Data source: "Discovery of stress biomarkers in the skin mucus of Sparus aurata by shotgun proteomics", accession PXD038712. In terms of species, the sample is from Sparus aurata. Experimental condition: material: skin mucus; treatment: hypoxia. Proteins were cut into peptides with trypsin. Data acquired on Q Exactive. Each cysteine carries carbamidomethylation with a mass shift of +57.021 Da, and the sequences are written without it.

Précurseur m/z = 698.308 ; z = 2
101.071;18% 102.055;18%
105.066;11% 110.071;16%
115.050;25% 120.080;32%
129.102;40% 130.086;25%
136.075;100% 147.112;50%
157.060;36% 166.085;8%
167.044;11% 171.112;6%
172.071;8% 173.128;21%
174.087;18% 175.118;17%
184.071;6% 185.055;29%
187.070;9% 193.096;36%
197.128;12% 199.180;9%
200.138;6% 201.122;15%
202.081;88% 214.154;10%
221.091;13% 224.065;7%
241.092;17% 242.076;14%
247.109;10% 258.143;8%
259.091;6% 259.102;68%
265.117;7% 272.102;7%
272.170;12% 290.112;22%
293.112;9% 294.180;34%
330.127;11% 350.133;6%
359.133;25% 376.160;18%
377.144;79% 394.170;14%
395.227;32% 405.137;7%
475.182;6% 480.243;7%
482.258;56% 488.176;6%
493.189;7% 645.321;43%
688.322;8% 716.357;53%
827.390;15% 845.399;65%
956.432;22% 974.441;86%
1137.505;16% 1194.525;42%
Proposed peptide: SNGYEEAYSTFK
Certainty: confident, 99%
Mods: none
Calculated mass: 1394.5990 Da
Source protein: Lissencephaly-1 homolog (PAFAH1B1, A0A671X8S4)
Stretches of unproven order: S1-N2
Identified fragments: {"102.055": "E immonium", "120.080": "F immonium", "129.102": "y1-H2O+", "130.086": "y1-NH3+", "136.075": "Y immonium", "147.112": "y1+", "172.071": "NG internal", "174.087": "a2+", "184.071": "b2-H2O+", "185.055": "b2-NH3+", "193.096": "GY-CO internal", "202.081": "b2+", "221.091": "GY internal", "241.092": "b3-H2O+", "242.076": "b3-NH3+", "259.091": "EE internal", "259.102": "b3+", "265.117": "YE-CO internal", "293.112": "YE internal", "294.180": "y2+", "330.127": "EEA internal", "350.133": "GYE internal", "395.227": "y3+", "405.137": "b4-NH3+", "482.258": "y4+", "493.189": "YEEA internal", "645.321": "y5+", "716.357": "y6+", "827.390": "y7-H2O+", "845.399": "y7+", "956.432": "y8-H2O+", "974.441": "y8+", "1137.505": "y9+", "1194.525": "y10+"}